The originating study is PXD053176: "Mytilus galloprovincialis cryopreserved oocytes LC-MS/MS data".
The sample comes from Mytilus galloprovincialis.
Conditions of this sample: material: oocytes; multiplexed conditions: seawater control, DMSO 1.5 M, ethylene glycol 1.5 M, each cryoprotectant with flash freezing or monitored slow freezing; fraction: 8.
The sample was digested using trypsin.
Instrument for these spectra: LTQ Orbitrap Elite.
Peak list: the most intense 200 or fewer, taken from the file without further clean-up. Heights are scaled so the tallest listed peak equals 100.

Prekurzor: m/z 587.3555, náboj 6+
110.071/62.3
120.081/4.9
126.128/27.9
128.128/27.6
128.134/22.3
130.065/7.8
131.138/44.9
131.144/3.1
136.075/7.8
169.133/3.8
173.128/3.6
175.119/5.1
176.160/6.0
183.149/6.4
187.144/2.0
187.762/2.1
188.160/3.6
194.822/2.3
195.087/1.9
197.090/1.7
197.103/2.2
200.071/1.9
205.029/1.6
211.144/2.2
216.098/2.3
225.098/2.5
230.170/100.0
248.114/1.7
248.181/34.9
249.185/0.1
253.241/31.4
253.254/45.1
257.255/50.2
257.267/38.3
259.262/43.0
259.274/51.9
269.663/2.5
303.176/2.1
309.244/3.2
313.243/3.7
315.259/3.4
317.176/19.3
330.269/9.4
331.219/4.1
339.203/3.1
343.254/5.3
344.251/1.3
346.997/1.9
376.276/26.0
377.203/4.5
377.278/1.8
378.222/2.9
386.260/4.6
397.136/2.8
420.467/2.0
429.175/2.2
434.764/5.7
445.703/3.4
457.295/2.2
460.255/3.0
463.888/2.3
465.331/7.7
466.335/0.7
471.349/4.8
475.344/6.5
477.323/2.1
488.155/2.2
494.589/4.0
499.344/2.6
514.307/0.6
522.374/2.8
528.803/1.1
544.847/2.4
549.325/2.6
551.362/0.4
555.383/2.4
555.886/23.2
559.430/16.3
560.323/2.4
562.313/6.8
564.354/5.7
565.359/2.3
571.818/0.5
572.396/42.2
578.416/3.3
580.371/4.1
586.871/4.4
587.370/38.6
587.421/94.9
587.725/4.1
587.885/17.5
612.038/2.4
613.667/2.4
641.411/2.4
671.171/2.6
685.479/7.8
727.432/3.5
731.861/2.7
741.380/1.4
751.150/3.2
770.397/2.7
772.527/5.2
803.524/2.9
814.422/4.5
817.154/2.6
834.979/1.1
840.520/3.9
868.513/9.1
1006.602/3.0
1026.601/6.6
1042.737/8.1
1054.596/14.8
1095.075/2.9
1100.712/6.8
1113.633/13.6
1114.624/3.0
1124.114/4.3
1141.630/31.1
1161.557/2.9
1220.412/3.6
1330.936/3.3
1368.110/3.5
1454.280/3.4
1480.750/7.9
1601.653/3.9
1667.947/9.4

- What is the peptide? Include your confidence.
  (+229.16)-RPNTGLWSHSDK(+229.16)PLQSTILK(+229.16)PVK(+229.16) (very high, 99%)

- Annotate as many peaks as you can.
    110.071 imm. H
  126.128 reporter
  128.128 reporter
  128.134 reporter
  131.138 reporter
  131.144 reporter
  230.170 cleaved tag
  339.203 PLQ internal
  376.276 y_1
  377.278 y_1 iso1
  378.222 b_5(2+)
  434.764 b_6(2+)
  465.331 y_4(2+)
  475.344 y_2
  560.323 SDK(+229.16) internal
  562.313 b_8-H2O(2+)
  572.396 y_3
  578.416 y_6(2+)
  685.479 TILK(+229.16) internal
  840.520 a_6
  868.513 b_6
  1026.601 a_7
  1042.737 y_5
  1054.596 b_7
  1113.633 a_8
  1141.630 b_8
  1480.750 b_11

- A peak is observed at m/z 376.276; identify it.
  Peak m/z 376.276 -> y_1: the last residue (K), charge 1+.

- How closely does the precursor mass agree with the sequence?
  Compared with the calculated m/z (587.3557), the error amounts to -0.4 ppm.

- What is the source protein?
  BTB domain-containing protein (MGAL_10B058569, A0A8B6GD11), residues 44 to 66.